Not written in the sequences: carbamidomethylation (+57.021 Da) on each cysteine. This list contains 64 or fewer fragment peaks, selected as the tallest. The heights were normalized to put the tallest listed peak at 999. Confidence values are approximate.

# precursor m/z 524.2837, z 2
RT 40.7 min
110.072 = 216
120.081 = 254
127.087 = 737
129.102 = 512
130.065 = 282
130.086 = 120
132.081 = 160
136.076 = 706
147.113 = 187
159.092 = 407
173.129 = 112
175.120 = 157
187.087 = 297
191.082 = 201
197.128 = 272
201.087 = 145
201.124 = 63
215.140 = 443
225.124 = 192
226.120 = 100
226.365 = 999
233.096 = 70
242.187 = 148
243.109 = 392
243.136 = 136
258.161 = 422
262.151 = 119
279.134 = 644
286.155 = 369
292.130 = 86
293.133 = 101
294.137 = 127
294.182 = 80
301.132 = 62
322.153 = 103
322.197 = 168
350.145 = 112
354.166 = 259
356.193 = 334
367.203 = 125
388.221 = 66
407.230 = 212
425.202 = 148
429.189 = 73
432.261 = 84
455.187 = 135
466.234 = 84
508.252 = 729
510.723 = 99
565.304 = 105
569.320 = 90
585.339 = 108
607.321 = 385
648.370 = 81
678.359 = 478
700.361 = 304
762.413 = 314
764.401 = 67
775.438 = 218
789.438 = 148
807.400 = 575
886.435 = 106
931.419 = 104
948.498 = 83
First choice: VWNQIKPY
Reliability: 75%
Alternatives: something unlisted - 25%
Measured neutral mass: 1046.553 Da
Marked peaks: 279.134 y2, 407.230 y3, 648.370 y5, 762.413 y6, 948.498 y7, 286.155 b2, 466.234 y7-NH3++, 258.161 a2, 356.193 internal NQI, 429.189 internal WNQ, 136.076 imm(Y), 159.092 imm(W)

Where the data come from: The sample comes from Homo sapiens. Sample details: strain: MCF7; material: cells; extract: pan-14-3-3 immunoprecipitation. Protease for the digest: trypsin. Instrument and fragmentation method: Orbitrap Exploris 480, HCD.